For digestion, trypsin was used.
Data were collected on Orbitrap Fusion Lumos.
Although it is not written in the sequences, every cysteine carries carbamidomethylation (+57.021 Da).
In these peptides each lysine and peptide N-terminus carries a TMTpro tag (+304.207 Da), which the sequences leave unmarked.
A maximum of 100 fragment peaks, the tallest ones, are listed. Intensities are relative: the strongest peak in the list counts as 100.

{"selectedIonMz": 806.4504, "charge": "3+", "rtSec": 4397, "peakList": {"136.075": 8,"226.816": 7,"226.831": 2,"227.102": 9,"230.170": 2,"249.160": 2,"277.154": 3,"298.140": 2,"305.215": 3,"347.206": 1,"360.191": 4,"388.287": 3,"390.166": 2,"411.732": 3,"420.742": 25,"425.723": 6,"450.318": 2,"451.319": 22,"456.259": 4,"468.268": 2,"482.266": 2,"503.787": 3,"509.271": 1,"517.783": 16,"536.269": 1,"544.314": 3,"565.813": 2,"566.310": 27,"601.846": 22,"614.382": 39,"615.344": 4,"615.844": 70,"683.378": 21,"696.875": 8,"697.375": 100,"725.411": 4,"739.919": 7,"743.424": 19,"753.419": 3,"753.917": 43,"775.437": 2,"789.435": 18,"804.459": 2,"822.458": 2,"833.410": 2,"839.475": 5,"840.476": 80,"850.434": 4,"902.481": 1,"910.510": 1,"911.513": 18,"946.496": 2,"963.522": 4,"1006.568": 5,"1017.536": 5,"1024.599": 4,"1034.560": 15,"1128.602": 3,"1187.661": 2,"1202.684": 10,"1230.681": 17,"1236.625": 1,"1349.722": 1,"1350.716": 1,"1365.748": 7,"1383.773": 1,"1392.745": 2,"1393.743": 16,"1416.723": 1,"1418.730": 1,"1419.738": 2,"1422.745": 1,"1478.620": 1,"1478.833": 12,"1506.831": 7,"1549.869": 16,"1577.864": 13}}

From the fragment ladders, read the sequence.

Charge 3+ and m/z 806.4504 put the neutral mass of the precursor at 2416.329 Da.

Starting from water plus a proton (19.018), the y series reads from the C-terminus:
y1 451.319: +432.301 = K(+304.21)
y2 614.382: +163.063 = Y
y3 743.424: +129.042 = E
y4 840.476: +97.052 = P
y5 911.513: +71.037 = A
y6 1024.599: +113.086 = L/I
y7 1187.661: +163.062 = Y
y9 1383.773: +196.112 = possibly P + V
What is left from the last y ion to MH+: 1033.56 = a gap of unknown composition

Reading the b ions from the N-terminus, with a proton (1.007) as the start:
b(n) 850.434: +849.427 = a gap of unknown composition
b(n) 963.522: +113.088 = L/I
b(n) 1034.560: +71.038 = A
b(n) 1230.681: +196.121 = possibly P + V
b(n) 1393.743: +163.062 = Y
b(n) 1506.831: +113.088 = L/I
b(n) 1577.864: +71.033 = A

From these steps alone: [849.427]LA[196.121]YLAPEYK. Mass does not tell L from I, so L stands for either.

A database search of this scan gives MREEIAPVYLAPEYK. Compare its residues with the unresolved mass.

The gap of 849.427 is [+304.2071]-MREE, calculated 849.434.
The gap of 196.121 is PV, calculated 196.121.
Calculated mass 2416.332 Da; observed 2416.329 Da.

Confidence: almost certain, 99%
Identified fragments:
  697.375 b9++
  840.476 y4
  615.844 b8++
  753.917 b10++
  614.382 y2
  566.310 b7++
  420.742 y4++
  451.319 y1
  743.424 y3
  911.513 y5
  789.435 b11++
  1230.681 b8
  1393.743 b9
  1549.869 a11
  517.783 b6++
  1034.560 b6
  1577.864 b11
  1478.833 a10
  1202.684 a8
  227.102 internal-PE
  136.075 Y immonium
  1365.748 a9
  1506.831 b10
  425.723 b4++
  1017.536 b6-NH3
  1006.568 a6
  360.191 internal-PVY
  725.411 y3-H2O
  1024.599 y6
  456.259 y5++
  850.434 b4
  963.522 b5
  411.732 y4-H2O++
  544.314 internal-PVYLA
  277.154 internal-YL
  305.215 tag ion
  482.266 b5++
  833.410 b4-NH3
  822.458 y4-H2O
  298.140 internal-APE
  946.496 b5-NH3
  1187.661 y7
  390.166 internal-PEY
  249.160 internal-YL-CO
  902.481 b13++
  509.271 b6-NH3++
  1383.773 y9